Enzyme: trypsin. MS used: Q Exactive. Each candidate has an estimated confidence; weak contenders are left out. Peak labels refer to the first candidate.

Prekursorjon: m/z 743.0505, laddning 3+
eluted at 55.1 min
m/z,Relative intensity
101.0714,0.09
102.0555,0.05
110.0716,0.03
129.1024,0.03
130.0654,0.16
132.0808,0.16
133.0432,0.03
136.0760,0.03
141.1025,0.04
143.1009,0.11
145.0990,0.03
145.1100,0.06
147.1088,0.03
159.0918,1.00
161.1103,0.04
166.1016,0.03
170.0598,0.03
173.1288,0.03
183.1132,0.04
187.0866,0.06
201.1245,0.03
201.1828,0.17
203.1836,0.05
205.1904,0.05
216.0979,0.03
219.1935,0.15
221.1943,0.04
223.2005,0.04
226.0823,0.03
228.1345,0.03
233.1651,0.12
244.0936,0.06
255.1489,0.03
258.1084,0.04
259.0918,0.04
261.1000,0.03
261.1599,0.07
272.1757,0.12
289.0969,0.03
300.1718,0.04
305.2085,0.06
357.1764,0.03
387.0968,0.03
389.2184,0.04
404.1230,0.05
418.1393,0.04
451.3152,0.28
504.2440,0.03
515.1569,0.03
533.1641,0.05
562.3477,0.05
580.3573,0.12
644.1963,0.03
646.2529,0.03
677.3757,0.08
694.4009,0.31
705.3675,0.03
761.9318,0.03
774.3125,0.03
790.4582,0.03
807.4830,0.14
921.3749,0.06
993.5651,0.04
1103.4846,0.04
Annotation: 101.0714 [immonium Q], 102.0555 [immonium E], 133.0432 [immonium C(cam)], 159.0918 [immonium W], 173.1288 [internal-LS-CO], 183.1132 [internal-LS-H2O], 201.1245 [internal-LS], 216.0979 [internal-QD-CO], 228.1345 [internal-IN], 233.1651 [a2+], 244.0936 [internal-QD], 258.1084 [internal-QE], 261.1000 [internal-C(+57.02)Q-CO], 261.1599 [b2+], 272.1757 [internal-LW-CO], 289.0969 [internal-C(+57.02)Q], 300.1718 [internal-LW], 357.1764 [internal-LQD], 389.2184 [b3+], 404.1230 [internal-QDC(+57.02)], 418.1393 [internal-C(+57.02)QE], 451.3152 [y1+], 504.2440 [b4+], 533.1641 [internal-DC(+57.02)QE], 562.3477 [y2-H2O+], 580.3573 [y2+], 646.2529 [b5-H2O+], 677.3757 [y3-NH3+], 694.4009 [y3+], 774.3125 [b6-H2O+], 790.4582 [y4-NH3+], 807.4830 [y4+], 921.3749 [b7+], 993.5651 [y5+], 1103.4846 [b9-H2O+]
Matches: {"FLQDC(+57.02)QELSLWINEK(+304.21)": "near certain"}
Modifications: carbamidomethylation on C5 and an iTRAQ 8-plex tag on K15 | Chemical formula: C93[13C]7H155N24[15N]O30S | Theoretical neutral mass: 2226.1298 Da | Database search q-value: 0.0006 | Precursor neutral mass: 2226.130 Da